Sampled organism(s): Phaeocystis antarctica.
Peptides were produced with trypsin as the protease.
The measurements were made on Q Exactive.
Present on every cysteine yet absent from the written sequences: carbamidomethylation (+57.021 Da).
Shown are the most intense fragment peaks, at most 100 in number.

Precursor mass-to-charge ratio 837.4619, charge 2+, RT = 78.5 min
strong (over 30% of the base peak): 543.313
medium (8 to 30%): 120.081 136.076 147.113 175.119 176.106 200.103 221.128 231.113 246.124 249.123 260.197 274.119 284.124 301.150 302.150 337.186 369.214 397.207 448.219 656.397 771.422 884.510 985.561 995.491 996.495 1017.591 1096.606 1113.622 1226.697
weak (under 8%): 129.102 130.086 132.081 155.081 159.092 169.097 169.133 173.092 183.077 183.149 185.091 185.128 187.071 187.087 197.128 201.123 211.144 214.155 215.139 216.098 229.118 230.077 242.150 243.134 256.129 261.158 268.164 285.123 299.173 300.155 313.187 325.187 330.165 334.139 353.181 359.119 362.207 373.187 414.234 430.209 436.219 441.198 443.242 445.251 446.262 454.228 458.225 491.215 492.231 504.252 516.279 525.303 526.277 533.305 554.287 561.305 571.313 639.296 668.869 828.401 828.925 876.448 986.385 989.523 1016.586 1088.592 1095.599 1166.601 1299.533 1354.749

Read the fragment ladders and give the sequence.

Taking the precursor at m/z 837.4619 with its charge of 2+, we get a neutral mass of 1672.909 Da.

y series read C-terminus first; origin at water plus a proton (19.018):
y1 147.113: +128.095 = K
y2 260.197: +113.084 = L/I
y(n) 446.262: +186.065 = tentatively W, or A + D, or E + G, order unknown
y(n) 543.313: +97.051 = P
y(n) 656.397: +113.084 = L/I
y(n) 771.422: +115.025 = D
y(n) 884.510: +113.088 = L/I
y(n) 985.561: +101.051 = T
y(n) 1113.622: +128.061 = Q
y(n) 1226.697: +113.075 = L/I
y(n) 1354.749: +128.052 = Q
Remaining mass between the last y ion and MH+: 319.17 = tentatively R + Y, order unknown

From a start of one proton (1.007), the b ions read from the N-terminal end:
b2 249.123: +248.116 = tentatively F + T, order unknown
b4 448.219: +199.096 = tentatively A + Q, order unknown
b5 561.305: +113.086 = L/I

From b 249.123, y 1354.749 and the neutral mass: 71.05 = A

Result: [248.116 Da]AQLQTLDLP[186.065 Da]LK, incomplete where a mass is shown. Any L could be I.

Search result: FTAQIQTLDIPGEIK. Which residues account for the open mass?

248.116 = FT (calculated 248.116)
186.065 = GE (calculated 186.064)
Whole peptide: calculated 1672.904 Da, measured 1672.909.

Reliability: secure, 99%
Explained peaks: 147.113 [y1 +K], 260.197 [y2 +I], 446.262 [y4 +GE], 543.313 [y5 +P], 656.397 [y6 +I], 771.422 [y7 +D], 884.510 [y8 +L], 985.561 [y9 +T], 1113.622 [y10 +Q], 1226.697 [y11 +I], 1354.749 [y12 +Q], 249.123 [b2 +FT], 448.219 [b4 +AQ], 561.305 [b5 +I], 129.102 [y1-H2O], 130.086 [y1-NH3], 525.303 [y5-H2O], 1095.599 [y10-H2O], 231.113 [b2-H2O], 302.150 [b3-H2O], 430.209 [b4-H2O], 221.128 [a2], 533.305 [a5], 155.081 [internal-PG], 173.092 [internal-TA], 183.149 [internal-IP-CO], 187.071 [internal-GE], 197.128 [internal-TL-H2O], 200.103 [internal-AQ], 201.123 [internal-LD-CO], 211.144 [internal-IP], 214.155 [internal-QI-CO], 215.139 [internal-TL], 229.118 [internal-LD], 242.150 [internal-QI], 243.134 [internal-EI], 268.164 [internal-IPG], 284.124 [internal-PGE], 300.155 [internal-GEI], 301.150 [internal-TAQ], 313.187 [internal-AQI], 330.165 [internal-TLD], 397.207 [internal-IPGE], 414.234 [internal-TAQI], 458.225 [internal-QTLD], 120.081 [imm. F]